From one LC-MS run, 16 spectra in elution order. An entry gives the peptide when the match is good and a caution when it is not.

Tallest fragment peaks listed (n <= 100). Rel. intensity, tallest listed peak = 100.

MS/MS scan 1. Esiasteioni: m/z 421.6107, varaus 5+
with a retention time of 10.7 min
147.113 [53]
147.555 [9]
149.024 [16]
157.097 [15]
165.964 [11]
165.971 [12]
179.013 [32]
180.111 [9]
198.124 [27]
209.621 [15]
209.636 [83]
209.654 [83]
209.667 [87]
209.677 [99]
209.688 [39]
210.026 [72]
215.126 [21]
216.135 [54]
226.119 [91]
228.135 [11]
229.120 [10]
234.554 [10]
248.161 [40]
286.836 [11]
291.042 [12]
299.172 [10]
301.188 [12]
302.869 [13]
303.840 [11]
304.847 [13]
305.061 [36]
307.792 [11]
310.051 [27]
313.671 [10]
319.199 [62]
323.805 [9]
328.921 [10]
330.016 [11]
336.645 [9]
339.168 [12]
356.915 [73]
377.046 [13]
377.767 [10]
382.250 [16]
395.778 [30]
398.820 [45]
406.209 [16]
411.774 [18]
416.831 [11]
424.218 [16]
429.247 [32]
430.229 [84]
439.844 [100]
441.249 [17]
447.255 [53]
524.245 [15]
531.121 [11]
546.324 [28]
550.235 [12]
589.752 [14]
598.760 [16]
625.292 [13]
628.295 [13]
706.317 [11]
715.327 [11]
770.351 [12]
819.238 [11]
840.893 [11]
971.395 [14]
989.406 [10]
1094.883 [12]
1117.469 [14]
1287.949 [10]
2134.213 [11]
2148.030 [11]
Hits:
  SKPQPSSPGHHDSSQVQATK isolated at M+1	98%
Modifications: none
Calculated monoisotopic mass: 2102.0141 Da
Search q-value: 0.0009
Residues the ladder does not order: S1-K2, P5-D12
Marked peaks: y1 (147.11) | b3²⁺ (157.10) | b2-H2O (198.12) | y4-H2O²⁺ (215.13) | b2 (216.14) | y2 (248.16) | int. VQA (299.17) | y3-H2O (301.19) | y3 (319.20) | b4-NH3 (424.22) | y4-H2O (429.25) | y4-NH3 (430.23) | b4 (441.25) | y4 (447.26) | y5 (546.32) | b12²⁺ (628.30) | b14-H2O²⁺ (706.32) | b14²⁺ (715.33) | b15-H2O²⁺ (770.35)

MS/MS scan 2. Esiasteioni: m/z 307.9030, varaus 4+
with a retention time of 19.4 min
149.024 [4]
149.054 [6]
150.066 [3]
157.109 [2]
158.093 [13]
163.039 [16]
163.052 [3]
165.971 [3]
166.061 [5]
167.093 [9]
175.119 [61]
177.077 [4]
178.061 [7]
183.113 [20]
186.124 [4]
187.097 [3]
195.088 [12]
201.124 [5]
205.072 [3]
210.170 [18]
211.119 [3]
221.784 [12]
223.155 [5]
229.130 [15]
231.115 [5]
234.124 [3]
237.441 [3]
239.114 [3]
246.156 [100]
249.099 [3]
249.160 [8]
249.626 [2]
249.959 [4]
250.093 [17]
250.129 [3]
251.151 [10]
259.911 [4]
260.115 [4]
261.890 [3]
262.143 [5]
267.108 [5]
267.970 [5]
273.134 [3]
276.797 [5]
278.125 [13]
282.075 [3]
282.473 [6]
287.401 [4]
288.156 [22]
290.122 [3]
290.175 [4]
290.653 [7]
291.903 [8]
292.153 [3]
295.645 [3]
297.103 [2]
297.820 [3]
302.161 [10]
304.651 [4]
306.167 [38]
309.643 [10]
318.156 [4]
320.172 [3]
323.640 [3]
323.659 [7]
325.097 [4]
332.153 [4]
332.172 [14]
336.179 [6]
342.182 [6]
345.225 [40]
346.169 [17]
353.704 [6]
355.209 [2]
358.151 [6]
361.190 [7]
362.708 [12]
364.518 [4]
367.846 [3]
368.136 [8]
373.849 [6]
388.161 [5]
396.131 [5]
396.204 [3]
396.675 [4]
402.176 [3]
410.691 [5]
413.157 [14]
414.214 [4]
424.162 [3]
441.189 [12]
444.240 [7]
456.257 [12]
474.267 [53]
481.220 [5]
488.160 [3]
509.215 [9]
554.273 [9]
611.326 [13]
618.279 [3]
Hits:
  M[+15.9949]GHYLHEVAR	95%
  MGH[+15.9949]YLHEVAR	5%
Modifications: oxidation on M1
Calculated monoisotopic mass: 1227.5819 Da
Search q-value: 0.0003
Residues the ladder does not order: none
Marked peaks for the first candidate: y1-H2O (157.11) | y1-NH3 (158.09) | int. GH-CO (167.09) | y1 (175.12) | int. GH (195.09) | int. LH-CO (223.16) | y2-NH3 (229.13) | int. HE-CO (239.11) | y2 (246.16) | int. HE-H2O (249.10) | int. LH (251.15) | int. HE (267.11) | b3-CH4SO (278.13) | precursor-CH4SO⁴⁺ (291.90) | precursor-CH4SO⁴⁺+i (292.15) | y5²⁺ (306.17) | b5²⁺ (309.64) | y8³⁺ (342.18) | y3 (345.23) | y6-H2O²⁺ (353.70) | int. GHY (358.15) | y9³⁺ (361.19) | y6²⁺ (362.71) | int. HYL (414.21) | b4-CH4SO (441.19) | y7²⁺ (444.24) | y4-H2O (456.26) | y4 (474.27) | b5-CH4SO (554.27) | y5 (611.33)

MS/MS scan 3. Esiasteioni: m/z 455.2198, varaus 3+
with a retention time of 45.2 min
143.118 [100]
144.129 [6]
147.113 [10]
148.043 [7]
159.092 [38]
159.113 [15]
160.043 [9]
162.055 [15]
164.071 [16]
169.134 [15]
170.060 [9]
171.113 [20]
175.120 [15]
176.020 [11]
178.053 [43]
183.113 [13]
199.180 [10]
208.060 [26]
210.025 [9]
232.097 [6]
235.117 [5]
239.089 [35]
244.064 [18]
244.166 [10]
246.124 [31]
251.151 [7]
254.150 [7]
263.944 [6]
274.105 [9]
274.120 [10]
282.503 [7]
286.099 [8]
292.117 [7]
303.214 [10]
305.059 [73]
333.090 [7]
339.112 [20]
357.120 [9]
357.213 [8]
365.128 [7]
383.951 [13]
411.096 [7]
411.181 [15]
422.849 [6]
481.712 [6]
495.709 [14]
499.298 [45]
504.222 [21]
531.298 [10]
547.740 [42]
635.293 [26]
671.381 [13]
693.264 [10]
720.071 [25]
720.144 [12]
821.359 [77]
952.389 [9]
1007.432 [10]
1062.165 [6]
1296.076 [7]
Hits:
  GIVSWGEGC[+57.0215]DRK	99%
Modifications: carbamidomethylation on C9
Calculated monoisotopic mass: 1362.6350 Da
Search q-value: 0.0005
Residues the ladder does not order: G1-I2, G6-E7, G8-D10
Marked peaks: a2 (143.12) | y1 (147.11) | Imm-W (159.09) | b2 (171.11) | y2 (303.21) | b4 (357.21) | y7²⁺ (411.18) | y8-NH3²⁺ (495.71) | y8²⁺ (504.22) | y9²⁺ (547.74) | y5 (635.29) | y7 (821.36) | y8 (1007.43)

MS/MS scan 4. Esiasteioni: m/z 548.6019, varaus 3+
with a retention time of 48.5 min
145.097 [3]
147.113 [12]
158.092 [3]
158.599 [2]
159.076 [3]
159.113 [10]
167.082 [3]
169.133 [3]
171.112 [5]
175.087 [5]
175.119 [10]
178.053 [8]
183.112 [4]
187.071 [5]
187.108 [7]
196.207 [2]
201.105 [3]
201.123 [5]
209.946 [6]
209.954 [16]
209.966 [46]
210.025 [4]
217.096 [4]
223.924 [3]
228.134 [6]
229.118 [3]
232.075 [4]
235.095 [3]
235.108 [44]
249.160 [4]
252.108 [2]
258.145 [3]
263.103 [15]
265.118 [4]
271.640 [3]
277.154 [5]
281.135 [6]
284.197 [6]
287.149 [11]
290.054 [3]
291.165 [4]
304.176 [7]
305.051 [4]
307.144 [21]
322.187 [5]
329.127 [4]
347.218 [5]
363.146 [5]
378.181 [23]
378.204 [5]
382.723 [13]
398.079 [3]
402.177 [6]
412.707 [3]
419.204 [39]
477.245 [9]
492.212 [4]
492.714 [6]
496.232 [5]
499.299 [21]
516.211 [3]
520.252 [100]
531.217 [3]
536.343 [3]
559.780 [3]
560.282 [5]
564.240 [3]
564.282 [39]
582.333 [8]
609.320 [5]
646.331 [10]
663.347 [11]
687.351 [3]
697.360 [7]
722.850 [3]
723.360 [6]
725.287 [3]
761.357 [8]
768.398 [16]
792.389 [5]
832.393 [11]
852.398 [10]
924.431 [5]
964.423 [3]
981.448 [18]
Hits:
  LMHNLGGEEVSVAC[+57.0215]K	99%
Modifications: carbamidomethylation on C14
Calculated monoisotopic mass: 1642.7807 Da
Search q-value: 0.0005
Residues the ladder does not order: L1-N4
Marked peaks: y1 (147.11) | int. LGG (228.13) | int. SVA (258.15) | y2 (307.14) | y3 (378.18) | y4 (477.25) | b4 (496.23) | y5 (564.28) | b5 (609.32) | y6-NH3 (646.33) | y6 (663.35) | b7 (723.36) | y7 (792.39) | b8 (852.40) | b9-NH3 (964.42) | b9 (981.45)

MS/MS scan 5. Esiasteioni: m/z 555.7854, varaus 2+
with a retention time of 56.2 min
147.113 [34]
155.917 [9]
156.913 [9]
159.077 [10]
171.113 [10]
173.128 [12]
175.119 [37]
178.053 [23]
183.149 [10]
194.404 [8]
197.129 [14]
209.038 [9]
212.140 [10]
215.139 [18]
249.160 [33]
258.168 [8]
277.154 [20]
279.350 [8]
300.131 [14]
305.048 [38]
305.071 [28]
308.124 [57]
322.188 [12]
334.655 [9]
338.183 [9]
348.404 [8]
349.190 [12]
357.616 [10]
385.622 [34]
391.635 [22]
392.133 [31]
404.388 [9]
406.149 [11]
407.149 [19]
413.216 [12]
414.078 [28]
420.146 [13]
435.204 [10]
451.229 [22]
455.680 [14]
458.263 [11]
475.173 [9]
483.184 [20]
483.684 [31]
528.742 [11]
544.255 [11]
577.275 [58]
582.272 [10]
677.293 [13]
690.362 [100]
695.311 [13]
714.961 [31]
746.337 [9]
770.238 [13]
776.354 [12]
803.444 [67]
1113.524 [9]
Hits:
  SGYLLNNAMK	99%
Modifications: none
Calculated monoisotopic mass: 1109.5539 Da
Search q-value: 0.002
Residues the ladder does not order: S1-Y3, A8-M9
Marked peaks: y1 (147.11) | int. NNA (300.13) | b3 (308.12) | y3 (349.19) | int. LNNA (413.22) | y5 (577.28) | y6 (690.36) | y7 (803.44)

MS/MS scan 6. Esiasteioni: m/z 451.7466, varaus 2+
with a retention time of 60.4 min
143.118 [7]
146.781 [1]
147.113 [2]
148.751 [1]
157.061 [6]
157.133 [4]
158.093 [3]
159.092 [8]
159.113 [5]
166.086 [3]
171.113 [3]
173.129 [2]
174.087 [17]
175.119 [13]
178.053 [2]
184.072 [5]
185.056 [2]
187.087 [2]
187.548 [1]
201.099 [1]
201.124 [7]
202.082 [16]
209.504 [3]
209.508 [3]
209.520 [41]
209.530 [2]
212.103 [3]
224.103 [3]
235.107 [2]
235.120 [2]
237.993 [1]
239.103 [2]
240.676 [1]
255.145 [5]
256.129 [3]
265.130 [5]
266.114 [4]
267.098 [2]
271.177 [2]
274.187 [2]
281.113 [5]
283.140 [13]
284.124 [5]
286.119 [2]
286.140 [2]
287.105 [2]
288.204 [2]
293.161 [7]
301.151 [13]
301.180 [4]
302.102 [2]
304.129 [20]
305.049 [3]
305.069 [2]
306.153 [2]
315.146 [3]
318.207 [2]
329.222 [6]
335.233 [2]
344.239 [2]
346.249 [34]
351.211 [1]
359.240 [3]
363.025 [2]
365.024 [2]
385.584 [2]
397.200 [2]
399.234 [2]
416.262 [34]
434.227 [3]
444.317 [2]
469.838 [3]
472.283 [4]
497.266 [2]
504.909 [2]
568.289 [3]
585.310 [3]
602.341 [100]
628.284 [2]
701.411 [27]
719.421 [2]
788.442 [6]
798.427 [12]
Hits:
  NSVWGALR	99%
Modifications: none
Calculated monoisotopic mass: 901.4770 Da
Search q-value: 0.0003
Residues the ladder does not order: none
Marked peaks: y1-NH3 (158.09) | Imm-W (159.09) | a2 (174.09) | y1 (175.12) | b2-H2O (184.07) | b2-NH3 (185.06) | b2 (202.08) | y2-NH3 (271.18) | b3-H2O (283.14) | b3-NH3 (284.12) | y2 (288.20) | y5-NH3²⁺ (293.16) | b3 (301.15) | int. WGA (315.15) | y6²⁺ (351.21) | y3 (359.24) | y4-NH3 (399.23) | y4 (416.26) | y5-NH3 (585.31) | y5 (602.34) | y6 (701.41) | y7 (788.44)

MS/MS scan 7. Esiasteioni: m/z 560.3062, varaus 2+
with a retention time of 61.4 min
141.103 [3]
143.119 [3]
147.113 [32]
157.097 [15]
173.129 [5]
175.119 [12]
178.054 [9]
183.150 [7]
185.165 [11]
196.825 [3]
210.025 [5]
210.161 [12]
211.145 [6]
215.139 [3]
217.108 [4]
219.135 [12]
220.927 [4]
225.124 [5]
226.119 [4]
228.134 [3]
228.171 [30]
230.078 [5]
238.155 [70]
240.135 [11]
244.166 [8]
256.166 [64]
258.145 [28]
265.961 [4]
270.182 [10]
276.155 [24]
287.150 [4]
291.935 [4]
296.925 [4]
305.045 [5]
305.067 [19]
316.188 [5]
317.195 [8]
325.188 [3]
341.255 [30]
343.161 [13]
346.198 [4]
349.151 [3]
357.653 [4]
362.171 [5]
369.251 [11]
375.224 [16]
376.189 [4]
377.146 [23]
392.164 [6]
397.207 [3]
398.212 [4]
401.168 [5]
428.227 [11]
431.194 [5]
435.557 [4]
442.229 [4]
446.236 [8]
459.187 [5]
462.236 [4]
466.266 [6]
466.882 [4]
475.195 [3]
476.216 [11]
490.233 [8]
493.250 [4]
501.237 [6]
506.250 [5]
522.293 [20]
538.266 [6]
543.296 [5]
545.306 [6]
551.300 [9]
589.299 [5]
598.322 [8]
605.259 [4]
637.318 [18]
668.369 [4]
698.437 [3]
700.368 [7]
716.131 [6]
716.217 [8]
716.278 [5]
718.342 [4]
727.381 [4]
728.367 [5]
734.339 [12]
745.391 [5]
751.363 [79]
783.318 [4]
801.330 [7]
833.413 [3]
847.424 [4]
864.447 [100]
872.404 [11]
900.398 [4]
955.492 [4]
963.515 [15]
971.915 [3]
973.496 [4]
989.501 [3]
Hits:
  [+27.9949]-KVINDFVEK	90%
Modifications: formylation on the N-terminus
Calculated monoisotopic mass: 1118.5972 Da
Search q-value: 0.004
Residues the ladder does not order: none
Marked peaks: y1 (147.11) | b1 (157.10) | int. IN (228.13) | a2 (228.17) | int. ND (230.08) | b2-H2O (238.16) | b2 (256.17) | y2-H2O (258.15) | y2 (276.16) | a3 (341.26) | int. IND (343.16) | int. DFV (362.17) | b3 (369.25) | y3 (375.22) | y6²⁺ (376.19) | int. NDF (377.15) | int. VIND (442.23) | b4-NH3 (466.27) | int. NDFV (476.22) | int. INDF (490.23) | y4 (522.29) | precursor-H2O²⁺ (551.30) | b5 (598.32) | y5 (637.32) | b6-H2O (727.38) | b6-NH3 (728.37) | y6-NH3 (734.34) | b6 (745.39) | y6 (751.36) | y7-NH3 (847.42) | y7 (864.45) | b8-H2O (955.49) | y8 (963.52) | b8 (973.50)

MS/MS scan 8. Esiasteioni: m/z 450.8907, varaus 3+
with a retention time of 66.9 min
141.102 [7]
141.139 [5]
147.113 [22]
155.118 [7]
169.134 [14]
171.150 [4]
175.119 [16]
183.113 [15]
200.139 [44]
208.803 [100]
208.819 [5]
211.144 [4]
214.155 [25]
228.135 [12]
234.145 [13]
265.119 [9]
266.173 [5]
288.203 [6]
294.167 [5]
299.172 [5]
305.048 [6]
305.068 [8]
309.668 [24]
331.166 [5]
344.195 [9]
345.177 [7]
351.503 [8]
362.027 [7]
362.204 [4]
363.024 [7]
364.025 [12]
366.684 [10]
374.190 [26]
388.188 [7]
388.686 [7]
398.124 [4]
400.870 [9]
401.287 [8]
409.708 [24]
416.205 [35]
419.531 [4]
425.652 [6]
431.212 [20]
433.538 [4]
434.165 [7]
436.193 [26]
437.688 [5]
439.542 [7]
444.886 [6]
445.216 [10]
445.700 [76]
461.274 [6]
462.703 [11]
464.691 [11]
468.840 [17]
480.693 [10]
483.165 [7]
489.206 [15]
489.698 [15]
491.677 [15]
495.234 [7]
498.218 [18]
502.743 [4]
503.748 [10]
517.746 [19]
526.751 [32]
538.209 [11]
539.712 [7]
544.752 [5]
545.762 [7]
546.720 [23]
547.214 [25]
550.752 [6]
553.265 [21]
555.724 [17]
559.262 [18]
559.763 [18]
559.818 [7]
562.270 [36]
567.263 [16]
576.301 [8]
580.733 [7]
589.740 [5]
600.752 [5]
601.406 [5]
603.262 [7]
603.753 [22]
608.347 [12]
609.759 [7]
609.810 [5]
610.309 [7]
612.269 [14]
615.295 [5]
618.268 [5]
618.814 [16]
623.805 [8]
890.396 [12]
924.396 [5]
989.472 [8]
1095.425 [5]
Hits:
  NLAPLVEDVQSK + a calcium ion in place of two protons (+37.947 Da) (site open)	90%
Marked peaks: y1 (147.11) | a2 (200.14) | b2 (228.14) | y2 (234.15) | b3 (299.17) | y3-H2O (344.20) | y3-NH3 (345.18) | y9³⁺ (351.50) | y3 (362.20) | precursor-H2O³⁺ (444.89) | precursor-NH3³⁺ (445.22) | y4 (461.27) | y9-H2O²⁺ (517.75) | y9²⁺ (526.75) | y10-H2O²⁺ (553.27) | y10²⁺ (562.27) | y5 (576.30) | y11-H2O²⁺ (609.81) | y11-H2O²⁺+i (610.31) | y11²⁺ (618.81) | b8 (890.40) | b9 (989.47)

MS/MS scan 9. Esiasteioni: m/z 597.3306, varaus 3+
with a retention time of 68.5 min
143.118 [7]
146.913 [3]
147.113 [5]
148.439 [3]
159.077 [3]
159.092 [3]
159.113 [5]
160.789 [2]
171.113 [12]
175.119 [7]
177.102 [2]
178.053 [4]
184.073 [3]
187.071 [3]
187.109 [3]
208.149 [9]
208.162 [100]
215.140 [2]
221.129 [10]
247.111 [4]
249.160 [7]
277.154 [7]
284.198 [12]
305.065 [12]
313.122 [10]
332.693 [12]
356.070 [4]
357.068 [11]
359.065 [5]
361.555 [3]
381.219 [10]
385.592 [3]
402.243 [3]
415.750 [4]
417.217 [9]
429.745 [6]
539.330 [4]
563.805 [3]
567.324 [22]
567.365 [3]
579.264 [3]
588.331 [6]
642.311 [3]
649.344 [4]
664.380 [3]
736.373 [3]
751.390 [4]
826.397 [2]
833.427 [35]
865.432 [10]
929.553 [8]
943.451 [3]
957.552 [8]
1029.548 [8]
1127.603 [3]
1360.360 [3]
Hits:
  ERAPLPPPVPSQFQAR	99%
Modifications: none
Calculated monoisotopic mass: 1788.9635 Da
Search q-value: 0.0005
Residues the ladder does not order: E1-L5, Q12-A15
Marked peaks: y1 (175.12) | b6²⁺ (332.69) | b7²⁺ (381.22) | y7²⁺ (417.22) | b8²⁺ (429.75) | a5 (539.33) | y10²⁺ (563.81) | b5 (567.32) | y5 (649.34) | b6 (664.38) | y6 (736.37) | y7 (833.43) | a9 (929.55) | b9 (957.55) | y9 (1029.55)

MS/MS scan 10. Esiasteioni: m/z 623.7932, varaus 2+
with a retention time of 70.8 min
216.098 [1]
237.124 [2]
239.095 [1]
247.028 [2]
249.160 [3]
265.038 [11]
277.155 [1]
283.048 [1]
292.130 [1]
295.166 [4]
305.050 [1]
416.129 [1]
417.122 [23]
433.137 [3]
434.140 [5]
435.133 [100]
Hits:
  LYQSMNSQYL	60%
  anything else	40%
Marked peaks: a2 (249.16) | b2 (277.16) | y2 (295.17)

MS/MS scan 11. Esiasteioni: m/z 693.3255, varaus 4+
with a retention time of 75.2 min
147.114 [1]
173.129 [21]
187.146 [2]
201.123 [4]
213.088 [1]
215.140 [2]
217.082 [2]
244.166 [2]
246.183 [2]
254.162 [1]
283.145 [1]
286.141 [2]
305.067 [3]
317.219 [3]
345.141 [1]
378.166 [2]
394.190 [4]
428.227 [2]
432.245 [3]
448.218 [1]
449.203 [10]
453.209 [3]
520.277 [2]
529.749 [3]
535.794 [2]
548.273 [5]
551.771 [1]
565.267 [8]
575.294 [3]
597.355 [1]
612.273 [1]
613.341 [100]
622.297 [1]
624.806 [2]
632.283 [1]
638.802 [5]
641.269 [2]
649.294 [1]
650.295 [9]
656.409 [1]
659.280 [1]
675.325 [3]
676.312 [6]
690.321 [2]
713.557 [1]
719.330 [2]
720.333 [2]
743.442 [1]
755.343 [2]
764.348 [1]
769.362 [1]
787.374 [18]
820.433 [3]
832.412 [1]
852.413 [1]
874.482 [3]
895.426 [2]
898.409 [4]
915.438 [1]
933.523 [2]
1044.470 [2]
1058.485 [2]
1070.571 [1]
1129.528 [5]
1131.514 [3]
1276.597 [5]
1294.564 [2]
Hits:
  SLPDNERPSVYAFYSEQPDFSGHK	90%
Modifications: none
Calculated monoisotopic mass: 2769.2671 Da
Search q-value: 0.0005
Residues the ladder does not order: S1-L2, P3-V10, Y11-F13, S21-H23
Marked peaks: y1 (147.11) | a2 (173.13) | b2 (201.12) | int. SEQ (345.14) | y7²⁺ (394.19) | y4 (428.23) | b10²⁺ (548.27) | y5 (575.29) | int. PDNER (612.27) | int. PDFSGH (641.27) | y6 (690.32) | y7-H2O (769.36) | y7 (787.37) | y8-NH3 (898.41) | y8 (915.44) | y9 (1044.47) | y10 (1131.51) | y22-H2O²⁺ (1276.60) | y11 (1294.56)

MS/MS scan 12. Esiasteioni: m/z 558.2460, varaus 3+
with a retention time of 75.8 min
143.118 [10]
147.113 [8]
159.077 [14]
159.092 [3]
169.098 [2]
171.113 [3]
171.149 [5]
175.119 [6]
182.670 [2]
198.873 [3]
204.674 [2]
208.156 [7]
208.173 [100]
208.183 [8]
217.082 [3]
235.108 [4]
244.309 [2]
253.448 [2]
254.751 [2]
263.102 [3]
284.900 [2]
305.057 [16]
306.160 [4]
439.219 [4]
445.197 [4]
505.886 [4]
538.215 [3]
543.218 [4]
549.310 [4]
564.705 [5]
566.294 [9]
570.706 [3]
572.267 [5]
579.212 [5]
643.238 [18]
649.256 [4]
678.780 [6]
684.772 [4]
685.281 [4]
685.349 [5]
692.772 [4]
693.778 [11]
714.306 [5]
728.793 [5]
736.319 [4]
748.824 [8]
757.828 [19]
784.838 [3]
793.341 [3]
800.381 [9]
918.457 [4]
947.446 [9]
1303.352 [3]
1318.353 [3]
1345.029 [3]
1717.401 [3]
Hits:
  SASATYFFEDQVAAK with a calcium ion in place of two protons (+37.947 Da); the site is not settled	35%
  anything else	65%
Marked peaks: y1 (147.11) | b2 (159.08) | y9-NH3²⁺ (538.22) | y11²⁺ (678.78) | y12²⁺ (714.31) | y13-H2O²⁺ (748.82) | y13²⁺ (757.83) | y14-NH3²⁺ (784.84) | y14²⁺ (793.34)

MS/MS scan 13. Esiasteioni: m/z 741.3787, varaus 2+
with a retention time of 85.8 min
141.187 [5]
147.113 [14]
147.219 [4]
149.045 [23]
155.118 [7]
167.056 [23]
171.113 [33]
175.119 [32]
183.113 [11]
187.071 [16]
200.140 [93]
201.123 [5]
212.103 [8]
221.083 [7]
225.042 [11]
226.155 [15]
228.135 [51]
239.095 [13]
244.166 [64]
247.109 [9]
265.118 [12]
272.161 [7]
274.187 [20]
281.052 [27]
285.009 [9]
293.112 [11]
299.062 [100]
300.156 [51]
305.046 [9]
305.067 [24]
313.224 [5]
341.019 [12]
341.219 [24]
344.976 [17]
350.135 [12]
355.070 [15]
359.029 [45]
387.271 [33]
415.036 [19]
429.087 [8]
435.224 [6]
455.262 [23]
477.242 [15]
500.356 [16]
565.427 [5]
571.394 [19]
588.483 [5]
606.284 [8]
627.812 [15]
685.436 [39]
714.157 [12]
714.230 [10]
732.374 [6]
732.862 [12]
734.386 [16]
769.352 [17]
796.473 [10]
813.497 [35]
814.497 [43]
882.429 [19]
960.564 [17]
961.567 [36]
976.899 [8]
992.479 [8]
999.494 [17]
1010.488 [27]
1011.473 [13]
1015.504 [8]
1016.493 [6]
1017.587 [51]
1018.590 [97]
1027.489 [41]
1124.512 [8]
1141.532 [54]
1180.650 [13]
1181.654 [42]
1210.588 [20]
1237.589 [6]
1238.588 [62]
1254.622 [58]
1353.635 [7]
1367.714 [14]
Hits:
  NILMQLYEPNPK, carrying a sodium ion in place of a proton (+21.982 Da) at an undetermined site	90%
Marked peaks: y1 (147.11) | a2 (200.14) | y2-H2O (226.16) | b2 (228.14) | y2 (244.17) | a3 (313.22) | b3 (341.22) | y4 (455.26) | y5 (606.28) | y10²⁺ (627.81) | precursor-H2O²⁺ (732.37) | precursor-NH3²⁺ (732.86) | y6 (769.35) | y7 (882.43) | y8-H2O (992.48) | a8 (999.49) | y8 (1010.49) | b8 (1027.49) | y9-NH3 (1124.51) | y9 (1141.53) | a10 (1210.59) | y10-NH3 (1237.59) | b10 (1238.59) | y10 (1254.62) | y11 (1367.71)

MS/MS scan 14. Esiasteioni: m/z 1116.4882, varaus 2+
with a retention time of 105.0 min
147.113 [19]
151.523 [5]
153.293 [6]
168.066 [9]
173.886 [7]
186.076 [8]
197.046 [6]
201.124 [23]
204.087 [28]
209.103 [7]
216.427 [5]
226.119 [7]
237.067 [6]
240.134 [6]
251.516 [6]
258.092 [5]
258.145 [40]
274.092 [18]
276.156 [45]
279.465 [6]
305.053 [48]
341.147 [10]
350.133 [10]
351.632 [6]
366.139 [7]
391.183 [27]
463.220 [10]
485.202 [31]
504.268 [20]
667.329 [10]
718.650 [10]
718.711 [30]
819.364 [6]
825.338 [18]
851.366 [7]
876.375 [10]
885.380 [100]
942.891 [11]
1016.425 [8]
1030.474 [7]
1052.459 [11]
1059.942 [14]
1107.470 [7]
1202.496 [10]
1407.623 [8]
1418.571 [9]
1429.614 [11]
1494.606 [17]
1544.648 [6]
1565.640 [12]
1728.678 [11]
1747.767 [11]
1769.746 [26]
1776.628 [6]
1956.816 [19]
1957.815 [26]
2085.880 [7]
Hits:
  ISFDPQDTFESEFYLDEK + a sodium ion in place of a proton (+21.982 Da) (site open)	90%
Marked peaks: y1 (147.11) | b2 (201.12) | int. PQ (226.12) | y2-H2O (258.15) | y2 (276.16) | int. DPQ (341.15) | int. SFD (350.13) | y3 (391.18) | b4 (463.22) | y4 (504.27) | y5 (667.33) | b7 (825.34) | y14-H2O²⁺ (876.38) | y14²⁺ (885.38) | y15²⁺ (942.89) | y16²⁺ (1016.43) | y8 (1030.47) | y17²⁺ (1059.94) | precursor-H2O²⁺ (1107.47) | b10 (1202.50) | y11 (1407.62) | b12 (1418.57) | y12 (1544.65) | b13 (1565.64) | y14 (1769.75) | b16 (1956.82) | b16+i (1957.82) | b17 (2085.88)

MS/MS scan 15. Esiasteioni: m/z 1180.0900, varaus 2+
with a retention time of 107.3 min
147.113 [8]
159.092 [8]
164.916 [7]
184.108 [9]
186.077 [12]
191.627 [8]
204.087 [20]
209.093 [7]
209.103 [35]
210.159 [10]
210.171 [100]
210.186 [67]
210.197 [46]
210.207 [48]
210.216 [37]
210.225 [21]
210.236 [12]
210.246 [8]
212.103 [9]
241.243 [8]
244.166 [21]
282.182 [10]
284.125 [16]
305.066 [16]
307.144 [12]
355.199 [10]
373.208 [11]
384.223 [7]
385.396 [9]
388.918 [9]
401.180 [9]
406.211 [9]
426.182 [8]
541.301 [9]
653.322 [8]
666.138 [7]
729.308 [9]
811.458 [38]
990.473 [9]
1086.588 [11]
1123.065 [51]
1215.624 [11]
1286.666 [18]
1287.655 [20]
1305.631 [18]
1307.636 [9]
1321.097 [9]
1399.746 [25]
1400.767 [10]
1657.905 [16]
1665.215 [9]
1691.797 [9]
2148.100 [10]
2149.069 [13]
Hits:
  NPPAC[+57.0215]YGTVLAEFQPLVEEPK	99%
Modifications: carbamidomethylation on C5
Calculated monoisotopic mass: 2358.1566 Da
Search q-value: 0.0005
Residues the ladder does not order: P3-V9, F13-Q14, P15-E18
Marked peaks: y1 (147.11) | a2 (184.11) | b2 (212.10) | y2 (244.17) | y3-H2O (355.20) | y3 (373.21) | int. PPAC[+57.0215] (426.18) | y7 (811.46) | y9 (1086.59) | y20²⁺ (1123.07) | y10 (1215.62) | y11 (1286.67) | y12 (1399.75)

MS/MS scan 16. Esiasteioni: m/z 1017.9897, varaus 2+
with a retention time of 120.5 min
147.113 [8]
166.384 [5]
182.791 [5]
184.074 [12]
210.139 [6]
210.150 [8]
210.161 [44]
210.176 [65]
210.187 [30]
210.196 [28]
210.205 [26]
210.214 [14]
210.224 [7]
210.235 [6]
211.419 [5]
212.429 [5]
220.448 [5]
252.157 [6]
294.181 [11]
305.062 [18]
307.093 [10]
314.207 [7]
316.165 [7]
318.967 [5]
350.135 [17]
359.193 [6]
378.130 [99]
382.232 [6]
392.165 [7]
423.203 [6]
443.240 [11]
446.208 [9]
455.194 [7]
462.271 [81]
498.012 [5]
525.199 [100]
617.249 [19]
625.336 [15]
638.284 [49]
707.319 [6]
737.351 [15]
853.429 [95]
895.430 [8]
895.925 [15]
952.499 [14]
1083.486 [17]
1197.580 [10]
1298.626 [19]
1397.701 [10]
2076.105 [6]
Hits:
  [+27.9949]-YDAFLVTNMVPMYPAFK	90%
Modifications: formylation on the N-terminus
Calculated monoisotopic mass: 2033.9631 Da
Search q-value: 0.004
Residues the ladder does not order: Y1-D2, N8-M9, P11-M12, P14-A15
Marked peaks: y1 (147.11) | y2 (294.18) | b2 (307.09) | int. LVT (314.21) | int. PAF (316.17) | a3 (350.14) | b3 (378.13) | int. PMY (392.17) | int. VTNM (446.21) | y4 (462.27) | b4 (525.20) | y5 (625.34) | b5 (638.28) | int. PMYPAF (707.32) | b6 (737.35) | y7 (853.43) | y8 (952.50) | b9 (1083.49) | y10 (1197.58) | y11 (1298.63) | y12 (1397.70)

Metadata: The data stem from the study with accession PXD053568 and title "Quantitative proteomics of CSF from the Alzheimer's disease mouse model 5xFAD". Sample origin: Mus musculus. The study tests how amyloid pathology in the 5xFAD Alzheimer's disease mouse model changes the cerebrospinal fluid proteome, using an improved CSF collection method. CSF from 7-month-old 5xFAD mice and wild-type littermates (n = 5 each) was analysed by label-free LC-MS/MS with both data-dependent and data-independent acquisition. Sample details: material: cerebrospinal fluid. The protein sample was treated with trypsin for digestion. How were the spectra acquired? On Q Exactive HF, using HCD.